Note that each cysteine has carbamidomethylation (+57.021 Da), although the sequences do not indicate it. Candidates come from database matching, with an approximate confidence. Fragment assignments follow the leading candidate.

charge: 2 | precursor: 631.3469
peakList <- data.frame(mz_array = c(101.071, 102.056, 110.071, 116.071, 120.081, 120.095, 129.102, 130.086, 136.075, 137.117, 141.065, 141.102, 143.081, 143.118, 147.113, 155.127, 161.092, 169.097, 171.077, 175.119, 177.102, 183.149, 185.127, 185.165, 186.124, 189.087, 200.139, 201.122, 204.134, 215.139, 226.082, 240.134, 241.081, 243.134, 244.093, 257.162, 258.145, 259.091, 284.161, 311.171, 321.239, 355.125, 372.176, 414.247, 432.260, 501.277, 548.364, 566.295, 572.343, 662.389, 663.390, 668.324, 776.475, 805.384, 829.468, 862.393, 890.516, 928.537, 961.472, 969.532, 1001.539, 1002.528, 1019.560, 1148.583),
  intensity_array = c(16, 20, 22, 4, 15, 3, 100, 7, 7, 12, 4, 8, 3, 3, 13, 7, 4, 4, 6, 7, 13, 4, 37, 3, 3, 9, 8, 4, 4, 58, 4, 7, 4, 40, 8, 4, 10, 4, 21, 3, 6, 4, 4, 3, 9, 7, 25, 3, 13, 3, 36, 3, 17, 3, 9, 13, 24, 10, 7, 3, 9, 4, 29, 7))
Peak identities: 102.056 is imm. E | 185.127 is y1 | 215.139 is a2 | 243.134 is b2 | 321.239 is y2 | 372.176 is b3 | 501.277 is y8-H2O++ | 548.364 is y4 | 566.295 is y9-NH3++ | 663.390 is y5 | 776.475 is y6 | 890.516 is y7 | 1001.539 is y8-H2O | 1002.528 is y8-NH3 | 1019.560 is y8
Rank 1: LEENIDNIK(+8)R(+10), probability 99%
Modifications: a heavy SILAC label on K9 and a heavy SILAC label on R10
Molecular formula: C40[13C]12H90N10[15N]6O19
Calculated mass: 1260.6793 Da
Bonds covered: 7 of 9
Protein: DNA repair protein RAD50 (RAD50, Q92878)
Residues the ladder does not order: L1-E2, N7-I8

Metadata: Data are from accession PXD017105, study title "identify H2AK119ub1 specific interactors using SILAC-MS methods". The sample material stems from Homo sapiens. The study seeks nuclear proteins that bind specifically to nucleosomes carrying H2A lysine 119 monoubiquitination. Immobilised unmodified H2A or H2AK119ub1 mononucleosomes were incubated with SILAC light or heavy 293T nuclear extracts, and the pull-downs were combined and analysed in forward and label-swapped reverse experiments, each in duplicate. The peptides come from proteins digested with trypsin. Mass spectrometer: Q Exactive. Fragmentation method: HCD.